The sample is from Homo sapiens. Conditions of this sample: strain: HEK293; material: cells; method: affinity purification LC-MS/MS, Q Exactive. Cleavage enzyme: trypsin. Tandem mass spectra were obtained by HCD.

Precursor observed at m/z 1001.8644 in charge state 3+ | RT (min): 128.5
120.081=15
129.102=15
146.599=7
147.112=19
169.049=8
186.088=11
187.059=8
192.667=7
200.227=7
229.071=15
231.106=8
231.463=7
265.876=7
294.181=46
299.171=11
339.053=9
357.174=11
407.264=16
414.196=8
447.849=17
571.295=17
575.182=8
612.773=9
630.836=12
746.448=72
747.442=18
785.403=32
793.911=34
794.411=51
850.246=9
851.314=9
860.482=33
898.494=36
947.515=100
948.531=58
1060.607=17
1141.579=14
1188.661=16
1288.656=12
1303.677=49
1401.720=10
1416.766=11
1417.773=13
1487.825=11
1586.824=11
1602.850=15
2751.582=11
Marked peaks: 120.081 = imm. F | 129.102 = y1-H2O | 147.112 = y1 | 186.088 = internal QG | 294.181 = y2 | 299.171 = internal INA | 357.174 = internal LDQ | 407.264 = y3 | 414.196 = internal LDQG | 571.295 = b11++ | 746.448 = y6 | 785.403 = b8 | 793.911 = b15++ | 794.411 = b15++ isotope | 860.482 = y7 | 898.494 = b9 | 947.515 = y8 | 1060.607 = y9 | 1141.579 = b11 | 1188.661 = y10 | 1288.656 = b12 | 1303.677 = y11 | 1401.720 = b13 | 1416.766 = y12 | 1417.773 = y12 isotope | 1487.825 = y13 | 1586.824 = b15
Interpretation: SKLDQGGVIQDFINALDQLSNPELLFK at M+1
Match confidence: very likely
Modifications: none; Calculated monoisotopic mass: 3001.5761 Da; Protein's organism: Homo sapiens; Residues the ladder does not order: S1-V8, Q10-D11, P22-L24